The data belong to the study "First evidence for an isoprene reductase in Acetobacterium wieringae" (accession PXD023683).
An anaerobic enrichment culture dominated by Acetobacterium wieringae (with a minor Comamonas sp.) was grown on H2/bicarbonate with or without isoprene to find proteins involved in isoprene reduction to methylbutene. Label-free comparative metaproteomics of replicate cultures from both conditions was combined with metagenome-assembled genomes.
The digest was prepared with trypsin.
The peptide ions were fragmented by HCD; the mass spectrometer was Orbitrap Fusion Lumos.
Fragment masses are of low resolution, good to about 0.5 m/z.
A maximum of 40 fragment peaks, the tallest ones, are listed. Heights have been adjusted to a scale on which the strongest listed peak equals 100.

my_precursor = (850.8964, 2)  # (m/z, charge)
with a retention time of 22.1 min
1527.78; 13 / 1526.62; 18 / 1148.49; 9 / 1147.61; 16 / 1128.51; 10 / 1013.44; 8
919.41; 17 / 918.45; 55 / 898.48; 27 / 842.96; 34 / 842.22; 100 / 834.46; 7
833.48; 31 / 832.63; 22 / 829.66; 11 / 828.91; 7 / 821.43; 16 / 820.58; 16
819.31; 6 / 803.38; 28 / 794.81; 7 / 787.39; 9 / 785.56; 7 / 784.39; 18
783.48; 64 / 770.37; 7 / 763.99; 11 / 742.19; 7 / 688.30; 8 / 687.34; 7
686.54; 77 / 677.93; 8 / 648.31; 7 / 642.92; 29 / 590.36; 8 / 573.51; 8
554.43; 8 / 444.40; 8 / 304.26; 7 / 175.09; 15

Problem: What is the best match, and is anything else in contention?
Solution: LSESRDDDTGAHIER (confidence 0.99)

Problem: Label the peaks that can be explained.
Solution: y1 +R 175.09, y2 +E 304.26, y4 +HI 554.43, y7 +TGA 783.48, y8 +D 898.48, y9 +D 1013.44, y10 +D 1128.51, y12++ +SR 686.54, y14++ +SE 794.81, b5 573.51, b6 +D 688.30, b7 +D 803.38, b8 +D 918.45, b11 +TGA 1147.61, b14 +HIE 1526.62, b14++ 763.99, y11++ or b12++ 642.92, precursor-H2O++ 842.22, y7 M+1 784.39, b8 M+1 919.41, b11 M+1 1148.49, b14 M+1 1527.78